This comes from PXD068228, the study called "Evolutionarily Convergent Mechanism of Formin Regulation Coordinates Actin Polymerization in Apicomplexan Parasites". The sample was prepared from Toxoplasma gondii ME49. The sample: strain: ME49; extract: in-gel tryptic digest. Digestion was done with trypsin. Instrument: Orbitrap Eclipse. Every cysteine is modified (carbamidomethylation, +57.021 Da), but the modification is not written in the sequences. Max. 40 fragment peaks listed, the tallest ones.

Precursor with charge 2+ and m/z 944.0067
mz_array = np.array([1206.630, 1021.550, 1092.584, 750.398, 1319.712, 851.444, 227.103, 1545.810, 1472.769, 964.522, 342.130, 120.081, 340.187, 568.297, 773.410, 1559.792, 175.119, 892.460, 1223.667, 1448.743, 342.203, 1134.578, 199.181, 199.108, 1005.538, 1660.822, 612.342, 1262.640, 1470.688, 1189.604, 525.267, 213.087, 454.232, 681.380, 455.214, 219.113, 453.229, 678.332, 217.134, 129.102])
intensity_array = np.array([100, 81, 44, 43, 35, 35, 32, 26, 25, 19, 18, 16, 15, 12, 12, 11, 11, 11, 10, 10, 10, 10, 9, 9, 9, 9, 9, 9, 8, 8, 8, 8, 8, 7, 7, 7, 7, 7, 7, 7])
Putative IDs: {"LLDPEINAGLTPTVFMR": 0.99}
Calculated mass: 1885.9972 Da; Precursor error: +0.9 ppm; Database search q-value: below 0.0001; From protein: Uncharacterized protein (TGME49_263080, A0A125YLI0); Protein's organism: Toxoplasma gondii
Peak annotations: y1+ 175.119 | y3+ 453.229 | y6+ 750.398 | y7+ 851.444 | y8+ 964.522 | y9+ 1021.550 | y10+ 1092.584 | y11+ 1206.630 | y12+ 1319.712 | y13+ 1448.743 | y14+ 1545.810 | y14++ 773.410 | y15+ 1660.822 | b3+ 342.203 | b5+ 568.297 | b6+ 681.380 | y11-NH3+ 1189.604 | a2+ 199.181 | int TP 199.108 | int DP 213.087 | int PE 227.103 | int PEI 340.187 | int DPE 342.130 | int PEIN 454.232 | int LDPE 455.214 | int PEINA 525.267 | F immonium 120.081